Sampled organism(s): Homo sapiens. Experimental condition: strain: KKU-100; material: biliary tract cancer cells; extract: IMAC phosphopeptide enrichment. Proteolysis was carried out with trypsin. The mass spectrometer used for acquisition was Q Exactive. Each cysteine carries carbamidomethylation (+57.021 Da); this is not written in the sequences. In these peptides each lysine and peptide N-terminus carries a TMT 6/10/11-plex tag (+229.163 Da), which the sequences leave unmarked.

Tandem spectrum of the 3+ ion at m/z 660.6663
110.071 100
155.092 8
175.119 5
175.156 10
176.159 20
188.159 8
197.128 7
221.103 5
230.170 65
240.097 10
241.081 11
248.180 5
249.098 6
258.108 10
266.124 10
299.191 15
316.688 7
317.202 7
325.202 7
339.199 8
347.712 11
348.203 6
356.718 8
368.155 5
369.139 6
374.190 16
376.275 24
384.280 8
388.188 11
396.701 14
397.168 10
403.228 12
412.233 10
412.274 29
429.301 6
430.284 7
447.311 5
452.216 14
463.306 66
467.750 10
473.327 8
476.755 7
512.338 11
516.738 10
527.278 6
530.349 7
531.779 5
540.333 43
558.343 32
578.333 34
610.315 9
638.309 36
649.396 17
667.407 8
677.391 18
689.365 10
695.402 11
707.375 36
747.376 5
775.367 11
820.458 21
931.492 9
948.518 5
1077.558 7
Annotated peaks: 376.275 y1 +K, 463.306 y2 +S, 578.333 y3 +D, 707.375 y4 +E, 820.458 y5 +L, 948.518 y6 +Q, 1077.558 y7 +E, 397.168 b1 +S(+79.97), 638.309 b3 +LQ, 775.367 b4 +H, 388.188 b4^2+, 452.216 b5^2+ +Q, 516.738 b6^2+ +E, 689.365 y4-H2O, 931.492 y6-NH3, 412.274 b2-H3PO4, 540.333 b3-H3PO4, 677.391 b4-H3PO4, 339.199 b4-H3PO4^2+, 403.228 b5-H3PO4^2+, 467.750 b6-H3PO4^2+, 531.779 b7-H3PO4^2+, 610.315 a3, 747.376 a4, 240.097 QE-H2O internal, 258.108 QE internal, 266.124 QH internal, 110.071 imm(H), 230.170 intact tag
Ranking:
  S(+79.97)LQHQEQLEDSK, 99%
Modified residues: phosphorylation on S1 | Error: +0.2 ppm | Intensity explained: 66% | Cleavages seen: 10 of 11 | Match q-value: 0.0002 | Species: Homo sapiens